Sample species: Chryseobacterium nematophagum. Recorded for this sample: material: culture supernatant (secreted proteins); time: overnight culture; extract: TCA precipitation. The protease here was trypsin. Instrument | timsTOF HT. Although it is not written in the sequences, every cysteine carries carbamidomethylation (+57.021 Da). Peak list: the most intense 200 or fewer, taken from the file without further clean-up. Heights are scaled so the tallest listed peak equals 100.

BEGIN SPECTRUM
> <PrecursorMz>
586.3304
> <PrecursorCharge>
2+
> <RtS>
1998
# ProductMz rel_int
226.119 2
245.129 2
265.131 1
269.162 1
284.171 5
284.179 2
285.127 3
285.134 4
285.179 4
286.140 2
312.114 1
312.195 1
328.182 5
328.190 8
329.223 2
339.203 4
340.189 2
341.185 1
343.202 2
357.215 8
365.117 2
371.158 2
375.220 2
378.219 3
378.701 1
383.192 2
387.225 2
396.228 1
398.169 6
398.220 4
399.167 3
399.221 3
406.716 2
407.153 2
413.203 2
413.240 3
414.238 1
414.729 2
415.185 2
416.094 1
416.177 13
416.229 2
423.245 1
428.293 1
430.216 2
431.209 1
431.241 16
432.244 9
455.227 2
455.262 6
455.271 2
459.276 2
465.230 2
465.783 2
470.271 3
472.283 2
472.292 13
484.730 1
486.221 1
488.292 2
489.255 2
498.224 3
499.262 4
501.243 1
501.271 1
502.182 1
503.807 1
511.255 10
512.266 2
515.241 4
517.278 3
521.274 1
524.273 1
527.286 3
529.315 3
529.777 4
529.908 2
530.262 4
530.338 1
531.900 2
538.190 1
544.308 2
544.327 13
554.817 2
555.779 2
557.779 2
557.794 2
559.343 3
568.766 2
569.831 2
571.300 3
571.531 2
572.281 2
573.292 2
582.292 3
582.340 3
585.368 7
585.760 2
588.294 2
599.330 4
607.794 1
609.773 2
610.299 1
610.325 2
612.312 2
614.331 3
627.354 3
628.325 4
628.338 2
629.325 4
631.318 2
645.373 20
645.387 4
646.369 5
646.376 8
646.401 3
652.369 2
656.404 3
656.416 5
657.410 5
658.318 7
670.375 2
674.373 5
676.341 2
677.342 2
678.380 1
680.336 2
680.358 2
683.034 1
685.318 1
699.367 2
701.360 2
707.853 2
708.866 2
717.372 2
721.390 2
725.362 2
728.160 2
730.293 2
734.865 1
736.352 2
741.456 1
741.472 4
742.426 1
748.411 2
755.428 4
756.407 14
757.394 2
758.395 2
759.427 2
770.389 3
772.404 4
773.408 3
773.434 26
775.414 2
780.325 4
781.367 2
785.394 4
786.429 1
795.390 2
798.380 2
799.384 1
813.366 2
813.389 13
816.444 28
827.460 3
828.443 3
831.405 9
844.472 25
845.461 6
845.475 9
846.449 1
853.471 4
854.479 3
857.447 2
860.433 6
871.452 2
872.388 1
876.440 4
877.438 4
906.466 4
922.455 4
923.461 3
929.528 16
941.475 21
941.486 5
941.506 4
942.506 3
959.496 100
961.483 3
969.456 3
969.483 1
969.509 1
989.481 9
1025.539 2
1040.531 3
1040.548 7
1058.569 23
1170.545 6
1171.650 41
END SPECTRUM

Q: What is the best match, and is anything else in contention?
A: {"LVDAQTIFHK": 0.99}

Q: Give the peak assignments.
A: 284.171 is y2 | 285.134 is internal-FH | 286.140 is internal-VDA | 328.190 is b3 | 343.202 is internal-QTI | 378.219 is y6-H2O 2+ | 378.701 is y6-NH3 2+ | 387.225 is y6 2+ | 398.220 is internal-IFH | 414.238 is internal-AQTI | 416.177 is internal-DAQT | 431.241 is y3 | 432.244 is y3 isotope | 521.274 is y9-NH3 2+ | 527.286 is b5 | 544.327 is y4 | 610.325 is b6-H2O | 628.325 is b6 | 645.373 is y5 | 646.376 is y5 isotope | 755.428 is y6-H2O | 756.407 is y6-NH3 | 773.434 is y6 | 844.472 is y7 | 845.475 is y7 isotope | 871.452 is b8-NH3 | 941.486 is y8-H2O | 959.496 is y8 | 1025.539 is b9 | 1040.548 is y9-H2O | 1058.569 is y9 | 1171.650 is p

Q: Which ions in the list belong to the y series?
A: y2, y3, y4, y5, y6, y7, y8 and y9.

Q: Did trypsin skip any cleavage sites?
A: None were missed.

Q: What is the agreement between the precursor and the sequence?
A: We calculate m/z 586.3271, so the error is +5.6 ppm.